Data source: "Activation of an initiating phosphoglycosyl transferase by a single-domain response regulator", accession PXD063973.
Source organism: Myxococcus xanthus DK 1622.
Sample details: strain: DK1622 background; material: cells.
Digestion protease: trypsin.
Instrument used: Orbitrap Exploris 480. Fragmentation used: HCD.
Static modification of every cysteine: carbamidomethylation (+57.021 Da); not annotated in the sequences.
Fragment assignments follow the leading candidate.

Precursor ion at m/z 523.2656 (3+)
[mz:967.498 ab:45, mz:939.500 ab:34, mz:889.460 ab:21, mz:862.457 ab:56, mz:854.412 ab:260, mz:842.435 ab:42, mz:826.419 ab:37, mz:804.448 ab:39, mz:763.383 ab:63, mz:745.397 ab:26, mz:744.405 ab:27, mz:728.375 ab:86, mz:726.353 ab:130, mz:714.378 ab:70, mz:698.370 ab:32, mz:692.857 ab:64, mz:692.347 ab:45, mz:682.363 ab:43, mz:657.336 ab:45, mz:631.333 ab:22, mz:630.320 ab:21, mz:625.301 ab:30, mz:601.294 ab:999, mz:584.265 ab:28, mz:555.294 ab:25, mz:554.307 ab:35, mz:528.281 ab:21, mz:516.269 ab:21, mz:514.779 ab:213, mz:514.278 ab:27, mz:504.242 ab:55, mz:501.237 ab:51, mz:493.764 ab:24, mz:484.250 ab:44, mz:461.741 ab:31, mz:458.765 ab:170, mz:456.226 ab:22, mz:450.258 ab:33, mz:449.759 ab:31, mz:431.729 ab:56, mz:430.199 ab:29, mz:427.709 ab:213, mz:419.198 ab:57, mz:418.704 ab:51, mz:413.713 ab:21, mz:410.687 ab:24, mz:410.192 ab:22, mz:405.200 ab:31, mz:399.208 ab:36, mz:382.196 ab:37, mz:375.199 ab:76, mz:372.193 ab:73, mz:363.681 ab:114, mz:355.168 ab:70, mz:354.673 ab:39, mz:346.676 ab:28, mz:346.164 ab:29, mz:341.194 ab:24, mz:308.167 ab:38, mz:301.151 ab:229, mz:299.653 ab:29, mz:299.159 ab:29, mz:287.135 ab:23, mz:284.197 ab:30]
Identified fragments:
- y3, 375.20
- y4, 504.24
- y5, 601.29
- y5²⁺, 301.15
- y6, 714.38
- y7, 842.44
- y12²⁺, 698.37
- b5, 501.24
- b6²⁺, 299.65
- b7, 726.35
- b7²⁺, 363.68
- b8, 854.41
- b8²⁺, 427.71
- b9, 967.50
- b9²⁺, 484.25
- y2-NH3, 287.14
- y5-NH3, 584.27
- b7-H2O²⁺, 354.67
- b7-NH3²⁺, 355.17
- b8-H2O²⁺, 418.70
- b8-NH3²⁺, 419.20
- a8, 826.42
- a9, 939.50
Top candidate: GDTRAPQQIPEAER
Posterior probability: 99%
Mass error: -0.0 ppm; Explained intensity: 61%; Bonds covered: 8 of 13; From protein: succinate dehydrogenase (sdhA, Q1D6J1); Precursor neutral mass: 1566.775 Da; Order not fixed by the main ion series: G1-D2, T3-A5, A12-R14